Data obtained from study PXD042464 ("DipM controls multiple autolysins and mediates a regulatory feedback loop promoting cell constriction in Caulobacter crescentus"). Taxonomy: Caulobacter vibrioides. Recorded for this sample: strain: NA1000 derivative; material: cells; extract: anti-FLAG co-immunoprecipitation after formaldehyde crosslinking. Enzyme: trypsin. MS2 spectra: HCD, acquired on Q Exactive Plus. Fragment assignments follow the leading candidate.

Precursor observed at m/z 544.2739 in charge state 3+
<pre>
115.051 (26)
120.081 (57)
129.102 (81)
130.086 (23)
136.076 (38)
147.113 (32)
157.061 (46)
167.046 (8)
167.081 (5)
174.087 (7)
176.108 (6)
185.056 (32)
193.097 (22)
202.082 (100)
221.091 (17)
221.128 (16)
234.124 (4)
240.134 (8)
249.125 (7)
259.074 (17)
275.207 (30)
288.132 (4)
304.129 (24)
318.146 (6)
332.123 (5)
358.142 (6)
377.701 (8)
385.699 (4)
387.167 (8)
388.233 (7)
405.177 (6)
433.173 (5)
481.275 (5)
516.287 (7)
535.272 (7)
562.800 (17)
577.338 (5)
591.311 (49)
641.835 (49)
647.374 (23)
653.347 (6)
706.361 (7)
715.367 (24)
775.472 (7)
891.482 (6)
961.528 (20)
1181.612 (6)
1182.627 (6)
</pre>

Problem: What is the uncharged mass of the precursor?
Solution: Evaluating 3 × (m/z − 1.00728) gives 1629.800 Da.

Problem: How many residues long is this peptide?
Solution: Its length is 15 residues.

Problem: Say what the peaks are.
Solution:
202.082 → b2
129.102 → y1-H2O
120.081 → imm(F)
591.311 → y11++
641.835 → y12++
136.076 → imm(Y)
147.113 → y1
185.056 → b2-NH3
275.207 → y2
715.367 → y13++
130.086 → y1-NH3
647.374 → y6
193.097 → GY-CO internal
961.528 → y9
221.091 → GY internal
562.800 → y10++
221.128 → FT-CO internal
174.087 → a2
775.472 → y7
388.233 → y7++
706.361 → y13-H2O++
249.125 → FT internal
1181.612 → y11
332.123 → b3-NH3
433.173 → b4-NH3
481.275 → y9++

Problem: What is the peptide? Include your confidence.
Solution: SNFTGYADKAATEKK
Probability correct: 99%
Also possible: none

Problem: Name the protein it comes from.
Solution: Very-long-chain acyl-CoA synthetase (CCNA_02384, A0A0H3CAI6), residues 413 to 427.

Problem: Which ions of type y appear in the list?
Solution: y1, y2, y6, y7, y9, y10, y11, y12 and y13.

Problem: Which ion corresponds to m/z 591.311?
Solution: The peak at m/z 591.311 is assigned to y11++, which represents the last 11 residues (GYADKAATEKK), charge 2+.

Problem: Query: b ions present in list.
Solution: b2.